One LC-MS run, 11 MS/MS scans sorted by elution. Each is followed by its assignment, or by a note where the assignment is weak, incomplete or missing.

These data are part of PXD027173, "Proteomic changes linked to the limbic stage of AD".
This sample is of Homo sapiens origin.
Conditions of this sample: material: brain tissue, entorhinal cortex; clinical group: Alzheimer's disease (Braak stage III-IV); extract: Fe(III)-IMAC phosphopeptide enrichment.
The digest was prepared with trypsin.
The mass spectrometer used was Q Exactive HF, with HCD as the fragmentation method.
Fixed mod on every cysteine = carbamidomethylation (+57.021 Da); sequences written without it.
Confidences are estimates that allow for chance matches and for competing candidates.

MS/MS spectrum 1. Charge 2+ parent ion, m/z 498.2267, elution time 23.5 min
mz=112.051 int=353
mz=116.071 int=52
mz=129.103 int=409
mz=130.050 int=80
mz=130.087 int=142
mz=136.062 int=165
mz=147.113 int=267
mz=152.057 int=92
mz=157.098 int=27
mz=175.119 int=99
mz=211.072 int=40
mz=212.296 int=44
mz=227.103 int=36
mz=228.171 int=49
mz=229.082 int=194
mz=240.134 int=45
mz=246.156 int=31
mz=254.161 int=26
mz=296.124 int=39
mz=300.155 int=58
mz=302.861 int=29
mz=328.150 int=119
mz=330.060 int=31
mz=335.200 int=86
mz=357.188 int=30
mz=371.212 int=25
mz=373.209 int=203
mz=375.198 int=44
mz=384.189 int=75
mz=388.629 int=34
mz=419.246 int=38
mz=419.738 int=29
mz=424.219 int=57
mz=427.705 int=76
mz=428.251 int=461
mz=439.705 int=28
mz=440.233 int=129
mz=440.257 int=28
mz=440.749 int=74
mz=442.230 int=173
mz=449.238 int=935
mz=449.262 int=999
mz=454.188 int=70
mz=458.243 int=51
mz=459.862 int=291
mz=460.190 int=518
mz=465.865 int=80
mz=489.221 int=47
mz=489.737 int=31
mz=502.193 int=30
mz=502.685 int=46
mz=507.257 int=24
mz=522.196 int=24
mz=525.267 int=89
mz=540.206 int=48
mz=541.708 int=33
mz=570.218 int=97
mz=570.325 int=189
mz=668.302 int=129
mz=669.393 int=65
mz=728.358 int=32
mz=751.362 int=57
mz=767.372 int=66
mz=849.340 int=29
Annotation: no ion series assigned
Putative peptide: no confident match

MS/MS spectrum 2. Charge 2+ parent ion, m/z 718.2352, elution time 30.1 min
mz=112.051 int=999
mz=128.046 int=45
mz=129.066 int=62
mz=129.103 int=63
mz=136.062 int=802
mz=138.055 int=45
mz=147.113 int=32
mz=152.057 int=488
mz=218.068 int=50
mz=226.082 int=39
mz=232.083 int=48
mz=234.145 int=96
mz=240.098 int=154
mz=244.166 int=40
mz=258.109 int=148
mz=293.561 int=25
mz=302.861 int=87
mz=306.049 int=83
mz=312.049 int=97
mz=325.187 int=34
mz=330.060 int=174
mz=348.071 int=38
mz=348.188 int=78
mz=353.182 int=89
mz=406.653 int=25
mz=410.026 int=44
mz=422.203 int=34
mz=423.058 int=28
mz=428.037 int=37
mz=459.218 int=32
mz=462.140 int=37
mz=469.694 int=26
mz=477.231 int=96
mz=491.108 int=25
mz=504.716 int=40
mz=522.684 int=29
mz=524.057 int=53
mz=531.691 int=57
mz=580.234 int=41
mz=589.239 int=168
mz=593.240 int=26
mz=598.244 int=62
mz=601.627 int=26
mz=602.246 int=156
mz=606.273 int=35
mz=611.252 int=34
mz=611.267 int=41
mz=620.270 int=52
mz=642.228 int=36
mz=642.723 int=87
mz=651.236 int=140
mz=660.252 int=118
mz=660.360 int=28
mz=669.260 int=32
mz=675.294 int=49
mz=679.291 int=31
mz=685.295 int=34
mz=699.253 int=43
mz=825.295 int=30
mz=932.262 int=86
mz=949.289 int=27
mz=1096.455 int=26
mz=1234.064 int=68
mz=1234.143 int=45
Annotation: no ion series assigned
Putative peptide: no reliable match

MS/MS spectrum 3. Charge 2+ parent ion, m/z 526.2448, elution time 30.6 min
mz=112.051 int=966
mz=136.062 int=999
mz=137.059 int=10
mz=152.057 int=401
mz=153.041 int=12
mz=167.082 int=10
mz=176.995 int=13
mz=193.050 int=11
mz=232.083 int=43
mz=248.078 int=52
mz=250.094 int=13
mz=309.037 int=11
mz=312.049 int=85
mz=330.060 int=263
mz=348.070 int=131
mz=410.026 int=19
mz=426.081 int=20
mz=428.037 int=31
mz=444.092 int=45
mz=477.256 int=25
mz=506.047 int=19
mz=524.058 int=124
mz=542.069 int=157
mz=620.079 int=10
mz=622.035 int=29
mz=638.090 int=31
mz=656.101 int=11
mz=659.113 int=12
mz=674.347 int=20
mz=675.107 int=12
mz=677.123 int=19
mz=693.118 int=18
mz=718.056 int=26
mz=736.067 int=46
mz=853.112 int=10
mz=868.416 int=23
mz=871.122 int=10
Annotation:
  674.35 y6+
  477.26 prec-H3PO4++
Putative peptide: S(ph)LPLENNGK
Confidence: 0.40
Other possibilities: something else (0.60)

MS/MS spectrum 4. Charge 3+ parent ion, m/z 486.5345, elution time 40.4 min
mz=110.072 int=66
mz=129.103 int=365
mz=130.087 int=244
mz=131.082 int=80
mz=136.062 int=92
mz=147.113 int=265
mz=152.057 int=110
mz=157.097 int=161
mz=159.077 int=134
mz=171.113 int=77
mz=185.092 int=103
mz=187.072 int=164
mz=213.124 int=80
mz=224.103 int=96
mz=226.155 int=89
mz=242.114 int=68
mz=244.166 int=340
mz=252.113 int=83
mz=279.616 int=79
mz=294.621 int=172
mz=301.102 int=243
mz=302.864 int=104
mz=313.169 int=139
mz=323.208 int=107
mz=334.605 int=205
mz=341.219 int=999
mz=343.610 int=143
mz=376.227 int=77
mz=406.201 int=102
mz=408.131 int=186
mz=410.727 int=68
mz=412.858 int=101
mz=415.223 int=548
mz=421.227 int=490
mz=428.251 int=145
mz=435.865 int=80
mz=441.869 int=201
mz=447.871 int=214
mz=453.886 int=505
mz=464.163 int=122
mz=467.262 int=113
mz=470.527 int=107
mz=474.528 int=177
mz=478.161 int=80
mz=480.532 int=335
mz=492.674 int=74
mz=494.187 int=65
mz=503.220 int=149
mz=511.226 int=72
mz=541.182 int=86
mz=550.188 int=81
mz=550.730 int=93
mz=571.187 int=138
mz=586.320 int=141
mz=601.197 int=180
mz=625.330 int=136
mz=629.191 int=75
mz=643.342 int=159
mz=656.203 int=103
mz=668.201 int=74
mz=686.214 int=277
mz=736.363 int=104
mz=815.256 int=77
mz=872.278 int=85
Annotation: no ion series assigned
Putative peptide: no confident match

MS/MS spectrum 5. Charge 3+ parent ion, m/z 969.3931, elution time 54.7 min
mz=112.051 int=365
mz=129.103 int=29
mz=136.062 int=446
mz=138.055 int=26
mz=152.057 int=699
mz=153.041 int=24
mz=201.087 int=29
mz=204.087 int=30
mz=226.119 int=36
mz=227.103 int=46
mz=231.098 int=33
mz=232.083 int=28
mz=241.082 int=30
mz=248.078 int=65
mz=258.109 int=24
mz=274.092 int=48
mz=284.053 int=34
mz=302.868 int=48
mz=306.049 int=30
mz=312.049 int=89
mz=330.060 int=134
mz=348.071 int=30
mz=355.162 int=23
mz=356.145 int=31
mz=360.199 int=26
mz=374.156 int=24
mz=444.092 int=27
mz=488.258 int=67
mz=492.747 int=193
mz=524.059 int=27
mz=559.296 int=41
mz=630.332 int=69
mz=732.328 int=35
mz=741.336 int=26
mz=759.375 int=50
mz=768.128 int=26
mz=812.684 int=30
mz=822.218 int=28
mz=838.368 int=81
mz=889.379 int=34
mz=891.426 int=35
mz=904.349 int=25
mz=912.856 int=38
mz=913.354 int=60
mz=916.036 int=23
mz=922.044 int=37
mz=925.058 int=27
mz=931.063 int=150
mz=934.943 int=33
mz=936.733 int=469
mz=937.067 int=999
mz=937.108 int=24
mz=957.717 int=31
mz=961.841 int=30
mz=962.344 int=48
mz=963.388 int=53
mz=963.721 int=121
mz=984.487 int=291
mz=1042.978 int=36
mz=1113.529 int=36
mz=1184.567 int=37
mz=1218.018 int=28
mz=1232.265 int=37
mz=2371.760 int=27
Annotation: no ion series assigned
Putative peptide: unidentified

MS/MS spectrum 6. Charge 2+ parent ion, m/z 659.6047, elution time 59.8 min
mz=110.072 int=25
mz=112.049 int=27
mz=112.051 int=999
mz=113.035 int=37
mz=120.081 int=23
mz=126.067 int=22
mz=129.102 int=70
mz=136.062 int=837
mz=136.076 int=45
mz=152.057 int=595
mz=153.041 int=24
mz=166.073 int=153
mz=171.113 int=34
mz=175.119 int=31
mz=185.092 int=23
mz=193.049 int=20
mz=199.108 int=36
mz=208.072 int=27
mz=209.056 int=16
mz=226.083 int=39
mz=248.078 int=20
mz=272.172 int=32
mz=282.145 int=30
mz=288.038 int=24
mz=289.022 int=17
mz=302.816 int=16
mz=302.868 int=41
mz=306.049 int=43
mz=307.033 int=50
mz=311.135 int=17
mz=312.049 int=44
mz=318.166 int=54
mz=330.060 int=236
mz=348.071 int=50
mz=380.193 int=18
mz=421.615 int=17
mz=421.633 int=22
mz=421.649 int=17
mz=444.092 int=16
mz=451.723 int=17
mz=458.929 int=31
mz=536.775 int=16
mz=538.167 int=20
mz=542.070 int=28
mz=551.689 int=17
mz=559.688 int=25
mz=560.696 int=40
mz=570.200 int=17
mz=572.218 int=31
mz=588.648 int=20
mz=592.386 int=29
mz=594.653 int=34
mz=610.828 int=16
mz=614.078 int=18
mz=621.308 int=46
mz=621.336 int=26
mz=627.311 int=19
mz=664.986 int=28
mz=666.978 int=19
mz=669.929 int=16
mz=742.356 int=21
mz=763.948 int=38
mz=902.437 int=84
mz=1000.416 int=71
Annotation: no ion series assigned
Putative peptide: unknown

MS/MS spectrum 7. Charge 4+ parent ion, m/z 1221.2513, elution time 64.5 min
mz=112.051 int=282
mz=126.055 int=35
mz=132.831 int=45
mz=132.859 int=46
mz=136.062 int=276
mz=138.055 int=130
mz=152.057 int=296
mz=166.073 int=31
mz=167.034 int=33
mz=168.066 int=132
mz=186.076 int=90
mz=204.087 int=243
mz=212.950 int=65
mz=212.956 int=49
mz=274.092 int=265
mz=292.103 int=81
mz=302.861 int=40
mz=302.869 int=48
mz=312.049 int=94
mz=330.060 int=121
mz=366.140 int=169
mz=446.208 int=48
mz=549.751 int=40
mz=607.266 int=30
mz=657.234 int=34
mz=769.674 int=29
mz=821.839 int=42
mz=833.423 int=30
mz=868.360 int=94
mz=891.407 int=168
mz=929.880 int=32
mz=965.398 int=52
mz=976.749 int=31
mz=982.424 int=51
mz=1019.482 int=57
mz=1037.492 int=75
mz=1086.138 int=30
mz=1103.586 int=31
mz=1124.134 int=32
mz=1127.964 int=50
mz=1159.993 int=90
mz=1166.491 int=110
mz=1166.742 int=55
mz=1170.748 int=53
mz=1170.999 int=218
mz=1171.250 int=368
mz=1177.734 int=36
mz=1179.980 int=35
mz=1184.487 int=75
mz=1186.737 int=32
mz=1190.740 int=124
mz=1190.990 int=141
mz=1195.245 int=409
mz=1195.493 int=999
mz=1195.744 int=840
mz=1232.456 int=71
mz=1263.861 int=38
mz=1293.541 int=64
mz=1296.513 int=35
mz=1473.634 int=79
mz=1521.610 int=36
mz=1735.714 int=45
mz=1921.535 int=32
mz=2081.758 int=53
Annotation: no ion series assigned
Putative peptide: unassigned

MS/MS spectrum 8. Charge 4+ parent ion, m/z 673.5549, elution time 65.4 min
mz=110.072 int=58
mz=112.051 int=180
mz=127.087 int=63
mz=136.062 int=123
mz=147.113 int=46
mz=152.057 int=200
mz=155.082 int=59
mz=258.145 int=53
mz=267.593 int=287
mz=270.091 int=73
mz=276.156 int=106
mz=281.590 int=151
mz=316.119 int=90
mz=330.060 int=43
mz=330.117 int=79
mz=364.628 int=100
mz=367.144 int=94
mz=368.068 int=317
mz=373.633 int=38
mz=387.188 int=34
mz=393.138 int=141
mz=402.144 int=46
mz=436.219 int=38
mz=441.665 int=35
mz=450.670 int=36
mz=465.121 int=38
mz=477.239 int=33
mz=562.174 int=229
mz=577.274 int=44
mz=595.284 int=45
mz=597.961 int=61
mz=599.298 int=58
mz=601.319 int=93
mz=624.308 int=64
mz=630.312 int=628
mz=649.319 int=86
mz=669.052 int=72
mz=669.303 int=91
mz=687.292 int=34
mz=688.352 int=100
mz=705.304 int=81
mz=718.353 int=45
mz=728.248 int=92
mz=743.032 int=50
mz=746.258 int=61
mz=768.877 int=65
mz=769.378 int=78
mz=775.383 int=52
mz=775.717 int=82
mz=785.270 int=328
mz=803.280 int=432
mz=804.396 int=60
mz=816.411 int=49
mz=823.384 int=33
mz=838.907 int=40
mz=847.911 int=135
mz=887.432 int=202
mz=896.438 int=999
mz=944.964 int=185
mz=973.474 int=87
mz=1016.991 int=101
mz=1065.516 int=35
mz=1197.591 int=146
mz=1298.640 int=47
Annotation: no ion series assigned
Putative peptide: no confident match

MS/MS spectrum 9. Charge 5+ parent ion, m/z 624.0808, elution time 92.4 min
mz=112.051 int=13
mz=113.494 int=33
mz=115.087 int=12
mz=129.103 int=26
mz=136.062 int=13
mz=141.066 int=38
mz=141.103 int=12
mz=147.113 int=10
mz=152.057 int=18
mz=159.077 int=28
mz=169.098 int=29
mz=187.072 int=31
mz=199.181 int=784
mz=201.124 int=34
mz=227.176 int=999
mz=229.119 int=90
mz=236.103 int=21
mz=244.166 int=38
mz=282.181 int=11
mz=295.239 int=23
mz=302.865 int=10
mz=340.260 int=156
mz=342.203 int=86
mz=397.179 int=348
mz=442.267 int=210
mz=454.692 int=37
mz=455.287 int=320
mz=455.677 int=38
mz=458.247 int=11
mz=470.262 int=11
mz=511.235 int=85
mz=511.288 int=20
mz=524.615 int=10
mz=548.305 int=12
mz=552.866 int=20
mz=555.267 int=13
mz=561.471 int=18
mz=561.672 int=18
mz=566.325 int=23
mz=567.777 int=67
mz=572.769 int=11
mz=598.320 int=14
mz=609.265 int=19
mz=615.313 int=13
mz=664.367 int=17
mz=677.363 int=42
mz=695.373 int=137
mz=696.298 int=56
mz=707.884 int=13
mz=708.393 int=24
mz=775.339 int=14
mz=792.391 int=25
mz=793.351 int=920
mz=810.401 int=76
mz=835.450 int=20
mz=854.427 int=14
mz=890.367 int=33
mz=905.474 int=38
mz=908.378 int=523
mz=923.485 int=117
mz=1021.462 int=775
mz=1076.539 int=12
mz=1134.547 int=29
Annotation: no ion series assigned
Putative peptide: unknown

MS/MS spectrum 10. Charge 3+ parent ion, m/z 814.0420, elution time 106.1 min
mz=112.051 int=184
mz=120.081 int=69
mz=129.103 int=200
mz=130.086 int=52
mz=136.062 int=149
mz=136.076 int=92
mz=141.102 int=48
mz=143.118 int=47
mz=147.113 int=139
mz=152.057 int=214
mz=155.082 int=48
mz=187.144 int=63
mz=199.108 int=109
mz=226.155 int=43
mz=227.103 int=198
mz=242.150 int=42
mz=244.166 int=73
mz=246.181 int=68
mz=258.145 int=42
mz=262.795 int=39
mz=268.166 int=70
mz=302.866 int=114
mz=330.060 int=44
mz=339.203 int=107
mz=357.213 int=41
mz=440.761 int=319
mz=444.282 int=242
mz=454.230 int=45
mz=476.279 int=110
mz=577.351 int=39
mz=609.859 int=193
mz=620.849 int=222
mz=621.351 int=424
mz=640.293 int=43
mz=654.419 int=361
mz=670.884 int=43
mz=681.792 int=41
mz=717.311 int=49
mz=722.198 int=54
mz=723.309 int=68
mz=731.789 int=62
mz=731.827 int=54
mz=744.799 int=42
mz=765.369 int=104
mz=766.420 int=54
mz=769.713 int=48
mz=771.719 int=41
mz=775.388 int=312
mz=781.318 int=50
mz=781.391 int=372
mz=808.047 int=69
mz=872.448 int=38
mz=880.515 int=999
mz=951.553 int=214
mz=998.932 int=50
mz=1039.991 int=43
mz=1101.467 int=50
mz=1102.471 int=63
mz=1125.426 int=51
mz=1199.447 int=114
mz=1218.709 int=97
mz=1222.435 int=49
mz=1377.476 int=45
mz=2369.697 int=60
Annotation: no ion series assigned
Putative peptide: unknown

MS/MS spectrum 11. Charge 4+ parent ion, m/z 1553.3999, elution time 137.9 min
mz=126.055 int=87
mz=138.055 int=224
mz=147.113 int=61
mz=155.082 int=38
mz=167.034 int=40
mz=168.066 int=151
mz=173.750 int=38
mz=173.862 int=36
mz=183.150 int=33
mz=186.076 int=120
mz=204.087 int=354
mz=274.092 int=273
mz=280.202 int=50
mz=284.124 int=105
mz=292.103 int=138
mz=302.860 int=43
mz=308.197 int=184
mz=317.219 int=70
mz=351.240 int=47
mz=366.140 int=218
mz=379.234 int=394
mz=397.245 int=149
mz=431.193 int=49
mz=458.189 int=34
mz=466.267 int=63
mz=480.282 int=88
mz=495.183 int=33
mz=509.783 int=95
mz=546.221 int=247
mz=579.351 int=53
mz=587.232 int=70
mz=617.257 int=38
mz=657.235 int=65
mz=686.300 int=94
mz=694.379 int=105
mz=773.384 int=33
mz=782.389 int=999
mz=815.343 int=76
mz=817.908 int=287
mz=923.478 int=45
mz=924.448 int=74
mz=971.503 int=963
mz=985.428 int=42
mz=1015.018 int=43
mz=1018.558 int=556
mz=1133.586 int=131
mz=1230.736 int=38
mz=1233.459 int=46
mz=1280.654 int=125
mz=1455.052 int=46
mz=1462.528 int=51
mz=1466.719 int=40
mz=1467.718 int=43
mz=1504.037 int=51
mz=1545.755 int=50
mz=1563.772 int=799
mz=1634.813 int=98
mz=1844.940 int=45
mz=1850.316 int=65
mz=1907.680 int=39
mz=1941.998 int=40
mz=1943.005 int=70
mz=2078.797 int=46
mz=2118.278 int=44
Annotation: no ion series assigned
Putative peptide: unknown